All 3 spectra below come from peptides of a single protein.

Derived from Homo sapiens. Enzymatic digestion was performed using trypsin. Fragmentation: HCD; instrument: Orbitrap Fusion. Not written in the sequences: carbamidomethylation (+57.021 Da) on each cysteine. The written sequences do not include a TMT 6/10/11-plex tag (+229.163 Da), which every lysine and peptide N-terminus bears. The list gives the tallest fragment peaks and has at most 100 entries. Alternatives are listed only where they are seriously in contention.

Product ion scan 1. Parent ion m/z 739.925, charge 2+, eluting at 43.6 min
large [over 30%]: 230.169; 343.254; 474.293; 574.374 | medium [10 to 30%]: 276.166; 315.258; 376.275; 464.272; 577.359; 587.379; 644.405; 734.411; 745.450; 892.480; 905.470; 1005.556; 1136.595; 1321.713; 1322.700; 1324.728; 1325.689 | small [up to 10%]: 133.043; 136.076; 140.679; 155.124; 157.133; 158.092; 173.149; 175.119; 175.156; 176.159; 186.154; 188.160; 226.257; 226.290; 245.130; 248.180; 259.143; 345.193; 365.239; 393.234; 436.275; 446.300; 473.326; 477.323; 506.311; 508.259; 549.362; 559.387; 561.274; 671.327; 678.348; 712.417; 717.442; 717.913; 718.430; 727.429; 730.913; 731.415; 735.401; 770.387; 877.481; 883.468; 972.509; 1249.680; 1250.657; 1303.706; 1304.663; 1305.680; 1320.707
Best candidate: LMLGTCPTK [99%]
Peaks accounted for: 133.043: imm. C(cam); 230.169: intact tag; 245.130: int ML; 315.258: a(1); 343.254: b(1); 376.275: y(1); 446.300: a(2); 474.293: b(2); 477.323: y(2); 559.387: a(3); 574.374: y(3); 587.379: b(3); 644.405: b(4); 727.429: b(5)-H2O; 730.913: precursor-H2O^2; 731.415: precursor-NH3^2; 734.411: y(4); 745.450: b(5); 877.481: a(6); 892.480: y(6); 905.470: b(6); 1005.556: y(7); 1136.595: y(8)

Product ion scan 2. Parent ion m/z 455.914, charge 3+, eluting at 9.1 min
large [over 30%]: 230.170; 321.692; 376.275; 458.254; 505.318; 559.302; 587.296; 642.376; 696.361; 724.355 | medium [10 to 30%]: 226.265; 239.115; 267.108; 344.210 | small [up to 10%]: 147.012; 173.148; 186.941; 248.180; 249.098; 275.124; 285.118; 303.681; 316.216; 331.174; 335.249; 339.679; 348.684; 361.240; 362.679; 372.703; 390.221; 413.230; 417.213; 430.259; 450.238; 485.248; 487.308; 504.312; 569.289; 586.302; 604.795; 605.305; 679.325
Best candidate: NNEHHEK [99%]
Peaks accounted for: 230.170: intact tag; 239.115: int EH-CO; 249.098: int EH-H2O; 267.108: int EH; 275.124: int HH; 316.216: a(1); 321.692: y(3)^2; 344.210: b(1); 362.679: b(4)^2; 376.275: y(1); 390.221: y(4)^2; 430.259: a(2); 450.238: precursor-NH3^3; 458.254: b(2); 487.308: y(2)-H2O; 505.318: y(2); 559.302: a(3); 569.289: b(3)-H2O; 587.296: b(3); 642.376: y(3); 696.361: a(4); 724.355: b(4)

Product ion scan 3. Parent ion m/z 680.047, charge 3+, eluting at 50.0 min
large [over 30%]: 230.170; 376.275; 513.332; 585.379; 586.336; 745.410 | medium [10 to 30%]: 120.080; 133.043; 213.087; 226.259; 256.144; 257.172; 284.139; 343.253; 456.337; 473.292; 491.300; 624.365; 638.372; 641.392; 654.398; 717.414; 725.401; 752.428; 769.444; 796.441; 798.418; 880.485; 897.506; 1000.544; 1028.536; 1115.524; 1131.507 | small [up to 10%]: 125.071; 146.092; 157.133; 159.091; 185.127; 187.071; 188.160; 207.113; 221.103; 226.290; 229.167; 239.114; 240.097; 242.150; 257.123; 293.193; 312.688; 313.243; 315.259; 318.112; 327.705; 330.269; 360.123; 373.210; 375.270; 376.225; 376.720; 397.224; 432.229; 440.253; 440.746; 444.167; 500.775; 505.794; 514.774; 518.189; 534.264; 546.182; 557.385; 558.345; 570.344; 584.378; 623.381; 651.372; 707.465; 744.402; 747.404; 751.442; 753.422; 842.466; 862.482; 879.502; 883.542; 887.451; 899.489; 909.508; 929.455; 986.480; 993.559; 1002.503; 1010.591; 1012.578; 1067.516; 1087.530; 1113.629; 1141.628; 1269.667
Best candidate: LLECPWLQQQHK [99%]
Peaks accounted for: 133.043: imm. C(cam); 159.091: imm. W; 230.170: intact tag; 242.150: int LQ; 256.144: int PW-CO; 257.123: int QQ; 257.172: y(2)^2; 284.139: int PW; 312.688: y(3)-NH3^2; 315.259: a(1); 343.253: b(1); 376.275: y(1); 376.720: y(4)-NH3^2; 397.224: int PWL; 440.746: y(5)-NH3^2; 444.167: int CPW; 456.337: b(2); 505.794: y(6)^2; 513.332: y(2); 557.385: a(3); 585.379: b(3); 623.381: y(3)-H2O; 624.365: y(3)-NH3; 641.392: y(3); 717.414: a(4); 745.410: b(4); 751.442: y(4)-H2O; 752.428: y(4)-NH3; 769.444: y(4); 842.466: b(5); 880.485: y(5)-NH3; 897.506: y(5); 993.559: y(6)-NH3; 1000.544: a(6); 1010.591: y(6); 1028.536: b(6); 1113.629: a(7); 1141.628: b(7); 1269.667: b(8)

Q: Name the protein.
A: Inositol 1,4,5-trisphosphate-gated calcium channel ITPR3 (ITPR3, Q14573).